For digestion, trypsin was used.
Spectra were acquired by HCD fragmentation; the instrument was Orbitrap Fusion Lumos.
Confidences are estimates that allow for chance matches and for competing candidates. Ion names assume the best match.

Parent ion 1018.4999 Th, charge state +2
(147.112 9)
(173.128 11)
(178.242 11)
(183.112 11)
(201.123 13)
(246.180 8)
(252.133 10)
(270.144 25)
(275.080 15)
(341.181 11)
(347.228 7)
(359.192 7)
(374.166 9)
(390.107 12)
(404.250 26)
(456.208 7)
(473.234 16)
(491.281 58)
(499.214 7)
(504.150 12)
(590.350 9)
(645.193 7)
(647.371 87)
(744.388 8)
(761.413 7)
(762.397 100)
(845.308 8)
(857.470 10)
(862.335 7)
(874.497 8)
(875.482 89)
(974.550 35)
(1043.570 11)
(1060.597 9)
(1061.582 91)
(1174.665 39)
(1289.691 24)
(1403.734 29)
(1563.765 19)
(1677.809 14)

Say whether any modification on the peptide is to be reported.
Yes, modified as follows: carbamidomethylation on C6.

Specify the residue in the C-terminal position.
Residue: lysine (K).

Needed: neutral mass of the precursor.
From (m/z − 1.00728) × 2 we get 2034.985 Da.

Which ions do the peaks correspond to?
{"y1+": 147.112, "a2+": 173.128, "b2-H2O+": 183.112, "b2+": 201.123, "y2+": 246.180, "b3-H2O+": 270.144, "internal-NC[Carbamidomethyl]": 275.080, "b4-H2O+": 341.181, "y3+": 347.228, "b4+": 359.192, "internal-TSAN": 374.166, "internal-C[Carbamidomethyl]ND": 390.107, "y4+": 404.250, "b5-NH3+": 456.208, "b5+": 473.234, "y5+": 491.281, "internal-NC[Carbamidomethyl]ND": 504.150, "y6+": 590.350, "y7+": 647.371, "y8-H2O+": 744.388, "y8+": 762.397, "b8-NH3+": 845.308, "y9-H2O+": 857.470, "b8+": 862.335, "y9+": 875.482, "y10+": 974.550, "y11-H2O+": 1043.570, "y11+": 1061.582, "y12+": 1174.665, "y13+": 1289.691, "y14+": 1403.734, "y15+": 1563.765, "y16+": 1677.809}

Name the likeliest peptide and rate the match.
VTSANC[Carbamidomethyl]NDLSVIDGVSGTVK
Match probability: 99%

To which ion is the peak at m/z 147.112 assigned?
mz=147.112; ion=y1+; description=the last residue (K), charge 1+

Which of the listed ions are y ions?
y1, y2, y3, y4, y5, y6, y7, y8, y9, y10, y11, y12, y13, y14, y15 and y16.

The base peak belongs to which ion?
m/z: 762.397 | Ion: y8+ | Description: the last 8 residues (DGVSGTVK), charge 1+